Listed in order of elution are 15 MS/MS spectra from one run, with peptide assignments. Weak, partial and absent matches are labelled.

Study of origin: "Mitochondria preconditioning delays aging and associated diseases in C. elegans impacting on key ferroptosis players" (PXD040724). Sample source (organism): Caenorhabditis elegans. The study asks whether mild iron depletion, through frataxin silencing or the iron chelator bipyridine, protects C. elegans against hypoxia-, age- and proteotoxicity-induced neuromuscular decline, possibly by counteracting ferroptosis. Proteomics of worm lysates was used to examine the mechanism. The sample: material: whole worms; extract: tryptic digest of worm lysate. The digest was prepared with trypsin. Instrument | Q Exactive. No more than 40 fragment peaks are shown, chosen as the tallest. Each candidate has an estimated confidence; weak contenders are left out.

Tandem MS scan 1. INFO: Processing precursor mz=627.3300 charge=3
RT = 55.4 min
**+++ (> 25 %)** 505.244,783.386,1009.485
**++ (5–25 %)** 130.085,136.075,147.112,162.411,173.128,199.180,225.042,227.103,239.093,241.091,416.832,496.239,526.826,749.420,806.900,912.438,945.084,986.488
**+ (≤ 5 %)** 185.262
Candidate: AKTIVWNGPAGVFEFDK selected as M+1
ID confidence: 45%
Other contenders: AKTIVWN[Deamidated]GPAGVFEFDK (prob. 15%); anything else (prob. 40%)
Observed mass: 1878.968 Da (M+1 peak)
Labelled peaks for the leading candidate: y1 at 147.112 | y8 at 912.438 | y9 at 1009.485 | y9²⁺ at 505.244 | y1-NH3 at 130.085 | y9-H2O²⁺ at 496.239

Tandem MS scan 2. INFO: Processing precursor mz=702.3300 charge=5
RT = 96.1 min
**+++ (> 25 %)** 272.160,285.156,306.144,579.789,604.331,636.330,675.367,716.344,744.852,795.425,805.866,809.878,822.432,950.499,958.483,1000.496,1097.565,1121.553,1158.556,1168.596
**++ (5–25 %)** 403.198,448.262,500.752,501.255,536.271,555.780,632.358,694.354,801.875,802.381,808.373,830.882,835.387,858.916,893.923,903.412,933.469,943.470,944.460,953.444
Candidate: GLTPGLHGFHVHQYGDSTN[Deamidated]GC[Carbamidomethyl]ISAGPHFNPFGK
ID confidence: 65%
Other contenders: GLTPGLHGFHVHQYGDSTNGC[Carbamidomethyl]ISAGPHFNPFGK selected as M+1 (prob. 20%)
Source protein: Superoxide dismutase [Cu-Zn] (sod-1, P34697)
Observed mass: 3506.614 Da
Labelled peaks for the leading candidate: y4 at 448.262 | y8 at 943.470 | y9 at 1000.496 | y9²⁺ at 500.752 | y10²⁺ at 536.271 | y11 at 1158.556 | y11²⁺ at 579.789 | y12²⁺ at 636.330 | y13²⁺ at 716.344 | y14²⁺ at 744.852 | y15²⁺ at 802.381 | b3 at 272.160 | b16²⁺ at 858.916 | b17-NH3²⁺ at 893.923 | y9²⁺ isotope at 501.255

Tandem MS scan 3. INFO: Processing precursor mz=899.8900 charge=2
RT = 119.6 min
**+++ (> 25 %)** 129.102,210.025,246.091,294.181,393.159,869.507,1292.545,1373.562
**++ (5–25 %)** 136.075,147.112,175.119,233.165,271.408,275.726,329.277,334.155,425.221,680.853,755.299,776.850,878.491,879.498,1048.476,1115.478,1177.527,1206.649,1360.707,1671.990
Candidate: MNFLDEHDEELMFK selected as M+1
ID confidence: 99%
Bonds covered: 8 of 13
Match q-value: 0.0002
Source protein: Dipeptidyl peptidase 3 (dpt-1, G5ECW7)
Observed mass: 1797.765 Da (M+1 peak)
Labelled peaks: y1 at 147.112 | y2 at 294.181 | y3 at 425.221 | y8 at 1048.476 | y9 at 1177.527 | y10 at 1292.545 | y12²⁺ at 776.850 | b2 at 246.091 | b3 at 393.159 | b11 at 1373.562 | y1-H2O at 129.102

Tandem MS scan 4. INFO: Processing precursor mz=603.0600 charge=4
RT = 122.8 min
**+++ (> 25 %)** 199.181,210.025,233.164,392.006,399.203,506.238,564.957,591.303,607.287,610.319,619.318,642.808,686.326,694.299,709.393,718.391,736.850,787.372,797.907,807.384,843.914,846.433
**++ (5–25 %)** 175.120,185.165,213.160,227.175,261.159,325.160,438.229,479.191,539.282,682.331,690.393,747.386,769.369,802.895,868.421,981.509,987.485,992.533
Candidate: QFGYLILTTSAGIMDHEEARR selected as M+1
ID confidence: 90%
Bonds covered: 8 of 20
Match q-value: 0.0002
Source protein: Ribosomal Protein, Small subunit (rps-15a, O17218)
Observed mass: 2408.211 Da (M+1 peak)
Labelled peaks: y1 at 175.120 | y6²⁺ at 399.203 | y10²⁺ at 607.287 | y11²⁺ at 642.808 | y12²⁺ at 686.326 | y13²⁺ at 736.850 | y14²⁺ at 787.372 | y15²⁺ at 843.914 | b4-NH3 at 479.191

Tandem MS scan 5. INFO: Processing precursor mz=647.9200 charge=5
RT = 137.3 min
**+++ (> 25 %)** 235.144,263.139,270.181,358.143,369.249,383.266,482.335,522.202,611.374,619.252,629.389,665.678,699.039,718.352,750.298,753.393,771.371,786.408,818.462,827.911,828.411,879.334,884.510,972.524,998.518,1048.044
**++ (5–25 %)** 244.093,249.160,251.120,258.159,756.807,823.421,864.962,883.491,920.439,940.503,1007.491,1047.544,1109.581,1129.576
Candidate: FMQDPMEVYVDDEAKLTLHGLQQHYVK selected as M+1
ID confidence: 90%
Bonds covered: 10 of 26
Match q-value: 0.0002
Source protein: Spliceosome RNA helicase DDX39B homolog (hel-1, Q18212)
Observed mass: 3234.564 Da (M+1 peak)
Labelled peaks: y8 at 972.524 | y9 at 1109.581 | y14²⁺ at 818.462 | y16²⁺ at 940.503 | y17³⁺ at 665.678 | y18²⁺ at 1047.544 | b4 at 522.202 | b5 at 619.252 | b6 at 750.298 | b7 at 879.334 | a2 at 251.120 | int(PME) at 358.143 | y18²⁺ isotope at 1048.044

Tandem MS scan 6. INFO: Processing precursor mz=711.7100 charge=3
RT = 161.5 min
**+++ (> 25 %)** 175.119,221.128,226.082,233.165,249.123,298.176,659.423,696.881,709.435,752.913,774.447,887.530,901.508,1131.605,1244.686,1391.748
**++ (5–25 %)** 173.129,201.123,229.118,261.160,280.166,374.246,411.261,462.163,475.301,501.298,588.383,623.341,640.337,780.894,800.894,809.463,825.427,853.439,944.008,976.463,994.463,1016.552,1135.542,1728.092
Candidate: ENSPSIIFIDEIDAIATKR selected as M+1
ID confidence: 95%
Bonds covered: 12 of 18
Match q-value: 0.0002
Source protein: Probable 26S proteasome regulatory subunit 6B (rpt-3, P46502)
Observed mass: 2132.108 Da (M+1 peak)
Labelled peaks: y1 at 175.119 | y4 at 475.301 | y5 at 588.383 | y6 at 659.423 | y7 at 774.447 | y8 at 887.530 | y10 at 1131.605 | y11 at 1244.686 | y12 at 1391.748 | y13²⁺ at 752.913 | y14²⁺ at 809.463 | y16²⁺ at 901.508 | b2-H2O at 226.082 | int(SI-CO) at 173.129 | int(SI) at 201.123 | int(ID) at 229.118 | int(IF-CO) at 233.165 | int(IF) at 261.160 | int(PSI-H2O) at 280.166 | int(PSI) at 298.176 | int(IIF) at 374.246 | int(PSII) at 411.261

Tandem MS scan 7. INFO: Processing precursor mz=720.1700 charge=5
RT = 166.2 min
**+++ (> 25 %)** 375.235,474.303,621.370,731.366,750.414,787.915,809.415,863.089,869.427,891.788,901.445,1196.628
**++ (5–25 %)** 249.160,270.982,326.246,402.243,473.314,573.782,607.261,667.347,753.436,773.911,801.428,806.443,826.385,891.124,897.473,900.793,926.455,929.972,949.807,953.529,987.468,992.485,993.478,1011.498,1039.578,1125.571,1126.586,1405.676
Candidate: YVDQGGNKRPGAFAIYLEPWHADIFEFVSLR selected as M+1
ID confidence: 90%
Bonds covered: 10 of 30
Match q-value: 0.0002
Source protein: Ribonucleoside-diphosphate reductase large subunit (rnr-1, Q03604)
Observed mass: 3595.814 Da (M+1 peak)
Labelled peaks: y3 at 375.235 | y4 at 474.303 | y5 at 621.370 | y6 at 750.414 | y7 at 897.473 | y10 at 1196.628 | y11²⁺ at 667.347 | y15²⁺ at 929.972 | y16²⁺ at 1011.498 | b14²⁺ at 731.366 | b15²⁺ at 787.915 | b16²⁺ at 869.427 | b26³⁺ at 992.485 | int(PWHAD) at 607.261

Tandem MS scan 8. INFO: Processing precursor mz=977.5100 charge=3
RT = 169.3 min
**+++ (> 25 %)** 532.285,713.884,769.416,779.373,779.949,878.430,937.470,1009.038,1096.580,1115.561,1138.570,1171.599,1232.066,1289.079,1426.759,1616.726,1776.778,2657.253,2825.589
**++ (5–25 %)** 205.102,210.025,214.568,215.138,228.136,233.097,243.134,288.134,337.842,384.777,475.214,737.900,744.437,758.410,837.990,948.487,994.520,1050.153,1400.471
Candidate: TMLELLN[Deamidated]QLDGFQPNDDIKVIAATNR
ID confidence: 40%
Other contenders: TMLELLNQLDGFQPNDDIKVIAATNR selected as M+1 (prob. 35%); TMLELLNQ[Deamidated]LDGFQPNDDIKVIAATNR (prob. 10%); TMLELLNQLDGFQ[Deamidated]PNDDIKVIAATNR (prob. 5%)
Source protein: 26S protease regulatory subunit 6A (rpt-5, O76371)
Observed mass: 2929.508 Da
Labelled peaks for the leading candidate: y5 at 532.285 | y7 at 744.437 | y13 at 1426.759 | y13²⁺ at 713.884 | y17²⁺ at 937.470 | y20²⁺ at 1115.561 | b2 at 233.097 | b4 at 475.214 | y14-NH3²⁺ at 769.416 | a2 at 205.102

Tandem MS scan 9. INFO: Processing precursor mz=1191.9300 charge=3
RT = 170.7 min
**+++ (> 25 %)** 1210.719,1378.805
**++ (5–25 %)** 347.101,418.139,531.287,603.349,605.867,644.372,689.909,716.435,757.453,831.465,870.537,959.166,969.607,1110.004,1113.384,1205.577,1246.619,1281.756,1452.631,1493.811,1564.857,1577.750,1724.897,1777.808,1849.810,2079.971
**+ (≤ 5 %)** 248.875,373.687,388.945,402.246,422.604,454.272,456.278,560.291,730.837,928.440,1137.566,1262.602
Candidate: KDVLFLDDC[Carbamidomethyl]VGSEVEAAC[Carbamidomethyl]ADPAPGSVILLENLR selected as M+1
ID confidence: 99%
Bonds covered: 20 of 32
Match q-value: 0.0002
Source protein: Probable phosphoglycerate kinase (pgk-1, P91427)
Observed mass: 3572.768 Da (M+1 peak)
Labelled peaks: y3 at 402.246 | y4 at 531.287 | y5 at 644.372 | y6 at 757.453 | y7 at 870.537 | y8 at 969.607 | y11 at 1210.719 | y11²⁺ at 605.867 | y12 at 1281.756 | y13 at 1378.805 | y13²⁺ at 689.909 | y14 at 1493.811 | y15 at 1564.857 | y16 at 1724.897 | b4 at 456.278 | b5 at 603.349 | b6 at 716.435 | b7 at 831.465 | b10 at 1205.577 | b11 at 1262.602 | b14 at 1577.750 | b16 at 1777.808 | b19 at 2079.971 | b13-H2O²⁺ at 730.837 | int(C[Carbamidomethyl]AD) at 347.101 | int(AC[Carbamidomethyl]AD) at 418.139

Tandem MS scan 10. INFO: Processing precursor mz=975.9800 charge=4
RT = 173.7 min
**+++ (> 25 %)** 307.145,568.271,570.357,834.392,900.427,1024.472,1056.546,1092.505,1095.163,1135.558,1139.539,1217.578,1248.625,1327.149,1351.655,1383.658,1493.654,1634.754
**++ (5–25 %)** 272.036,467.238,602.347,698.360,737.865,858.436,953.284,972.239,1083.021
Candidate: ASMSRPFGVAMLFAGVDQEGAKLFHLDPSGTFIDC[Carbamidomethyl]K selected as M+1
ID confidence: 90%
Bonds covered: 9 of 35
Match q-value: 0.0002
Source protein: Proteasome subunit alpha type-5 (pas-5, Q95008)
Observed mass: 3899.891 Da (M+1 peak)
Labelled peaks: y2 at 307.145 | y9 at 1024.472 | y20²⁺ at 1139.539 | y22²⁺ at 1217.578 | b8 at 834.392 | b9²⁺ at 467.238 | b11 at 1135.558 | b11²⁺ at 568.271 | b12 at 1248.625 | b13²⁺ at 698.360

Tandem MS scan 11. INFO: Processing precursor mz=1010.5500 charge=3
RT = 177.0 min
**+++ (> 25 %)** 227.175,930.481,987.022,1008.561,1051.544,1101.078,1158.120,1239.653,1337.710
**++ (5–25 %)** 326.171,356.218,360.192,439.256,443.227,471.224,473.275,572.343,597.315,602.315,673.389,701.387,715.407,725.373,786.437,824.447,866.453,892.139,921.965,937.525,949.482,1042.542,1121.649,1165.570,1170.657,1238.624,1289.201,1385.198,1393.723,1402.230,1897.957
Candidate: LLEPVYLVEIQC[Carbamidomethyl]PEAAVGGIYGVLNRR selected as M+1
ID confidence: 90%
Bonds covered: 11 of 26
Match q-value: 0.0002
Source protein: Elongation factor 2 (eef-2, P29691)
Observed mass: 3028.628 Da (M+1 peak)
Labelled peaks: y7²⁺ at 439.256 | y13²⁺ at 673.389 | y15²⁺ at 786.437 | y16²⁺ at 866.453 | y17²⁺ at 930.481 | y18²⁺ at 987.022 | y19²⁺ at 1051.544 | y20²⁺ at 1101.078 | b2 at 227.175 | b3 at 356.218 | b6 at 715.407 | y17-NH3²⁺ at 921.965 | y19-H2O²⁺ at 1042.542 | int(EPV) at 326.171 | int(PVY) at 360.192 | int(PVYL) at 473.275 | int(PVYLV) at 572.343 | int(PVYLVE) at 701.387

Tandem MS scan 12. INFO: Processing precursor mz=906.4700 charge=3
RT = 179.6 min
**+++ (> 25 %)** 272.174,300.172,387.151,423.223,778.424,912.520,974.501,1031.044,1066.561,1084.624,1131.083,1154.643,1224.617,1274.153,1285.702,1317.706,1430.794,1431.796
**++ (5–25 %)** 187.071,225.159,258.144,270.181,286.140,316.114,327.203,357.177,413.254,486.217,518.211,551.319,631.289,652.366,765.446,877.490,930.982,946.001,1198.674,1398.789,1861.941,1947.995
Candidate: AVVGEEALSSDDLLYLEFLTKFEK selected as M+1
ID confidence: 99%
Bonds covered: 15 of 23
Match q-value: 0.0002
Source protein: V-type proton ATPase subunit B 1 (vha-12, Q19626)
Observed mass: 2716.388 Da (M+1 peak)
Labelled peaks: y3 at 423.223 | y4 at 551.319 | y5 at 652.366 | y6 at 765.446 | y7 at 912.520 | y9 at 1154.643 | y10 at 1317.706 | y11 at 1430.794 | y15²⁺ at 930.982 | y16 at 1947.995 | y16²⁺ at 974.501 | y17²⁺ at 1031.044 | y18²⁺ at 1066.561 | y19²⁺ at 1131.083 | b3 at 270.181 | b4 at 327.203 | y2-H2O at 258.144 | int(GE) at 187.071 | int(VGE) at 286.140 | int(GEE) at 316.114 | int(GEEA) at 387.151 | y11 isotope at 1431.796

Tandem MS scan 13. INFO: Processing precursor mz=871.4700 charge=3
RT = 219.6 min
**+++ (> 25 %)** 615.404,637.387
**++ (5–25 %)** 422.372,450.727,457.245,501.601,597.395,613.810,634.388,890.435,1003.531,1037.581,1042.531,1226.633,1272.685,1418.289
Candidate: KIINPDSISEELVAVLTNAFYFK selected as M+1
ID confidence: 60%
Other contenders: anything else (prob. 40%)
Observed mass: 2611.388 Da (M+1 peak)
Labelled peaks: y3 at 457.245 | y7 at 890.435 | y8 at 1003.531 | y11 at 1272.685 | b11 at 1226.633 | b11²⁺ at 613.810

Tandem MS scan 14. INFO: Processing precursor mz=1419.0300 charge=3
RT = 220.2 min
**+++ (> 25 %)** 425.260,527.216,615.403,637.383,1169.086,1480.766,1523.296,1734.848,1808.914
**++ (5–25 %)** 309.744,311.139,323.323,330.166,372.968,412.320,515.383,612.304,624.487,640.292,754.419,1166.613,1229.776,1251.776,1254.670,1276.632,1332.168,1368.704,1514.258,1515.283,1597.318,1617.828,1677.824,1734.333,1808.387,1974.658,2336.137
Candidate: YFTDLFDC[Carbamidomethyl]FPLTALVDGQ[Deamidated]IFC[Carbamidomethyl]LHGGLSPSIDTLDHIR
ID confidence: 65%
Other contenders: YFTDLFDC[Carbamidomethyl]FPLTALVDGQIFC[Carbamidomethyl]LHGGLSPSIDTLDHIR selected as M+1 (prob. 25%)
Source protein: Serine/threonine-protein phosphatase 2A catalytic subunit (let-92, G5EGK8)
Observed mass: 4254.068 Da
Labelled peaks for the leading candidate: y3 at 425.260 | y6 at 754.419 | y10 at 1166.613 | y14 at 1480.766 | y15 at 1617.828 | y21²⁺ at 1169.086 | y29²⁺ at 1597.318 | y31²⁺ at 1734.848 | y32²⁺ at 1808.387 | b2 at 311.139 | b4 at 527.216 | b5 at 640.292 | y28-NH3²⁺ at 1515.283 | a5 at 612.304 | int(TDL) at 330.166

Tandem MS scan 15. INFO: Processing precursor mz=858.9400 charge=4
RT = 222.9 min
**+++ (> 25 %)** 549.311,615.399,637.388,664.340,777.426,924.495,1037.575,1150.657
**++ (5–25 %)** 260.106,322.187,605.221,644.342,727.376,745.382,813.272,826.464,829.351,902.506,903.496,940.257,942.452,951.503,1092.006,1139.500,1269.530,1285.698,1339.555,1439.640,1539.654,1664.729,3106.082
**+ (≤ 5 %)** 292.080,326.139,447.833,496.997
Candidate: VC[Carbamidomethyl]LTGLTVAEYFRDQEGQDVLLFIDNIFR selected as M+1
ID confidence: 90%
Bonds covered: 10 of 28
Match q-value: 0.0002
Source protein: ATP synthase subunit beta, mitochondrial (atp-2, P46561)
Observed mass: 3431.731 Da (M+1 peak)
Labelled peaks: y2 at 322.187 | y4 at 549.311 | y5 at 664.340 | y6 at 777.426 | y7 at 924.495 | y8 at 1037.575 | y9 at 1150.657 | b2 at 260.106 | b6 at 644.342 | b19²⁺ at 1092.006 | b7-H2O at 727.376